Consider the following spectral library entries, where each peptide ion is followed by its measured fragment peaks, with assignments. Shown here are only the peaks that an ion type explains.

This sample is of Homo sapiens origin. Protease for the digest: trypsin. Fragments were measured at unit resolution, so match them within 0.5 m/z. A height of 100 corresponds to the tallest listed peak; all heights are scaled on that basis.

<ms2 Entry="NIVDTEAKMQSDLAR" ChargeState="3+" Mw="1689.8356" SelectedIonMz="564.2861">
<masses>157.08 175.11 200.14 228.17 246.14 327.22 359.29 510.26 561.25 625.29 683.33 689.32 690.35 732.34 803.39 820.39 821.40 948.47 1019.53</masses>
<heights>7 13 100 29 8 8 10 9 12 20 23 17 6 43 11 29 13 12 10</heights>
<annotation>"y1-H2O" "y1" "a2" "b2" "y2" "b3" "y3" "y9^2" "y5" "y11^2" "y12^2" "y6" "y6 iso1" "y13^2" "y7-NH3" "y7" "y7 iso1" "y8" "y9"</annotation>
</ms2>
Posterior probability: 99%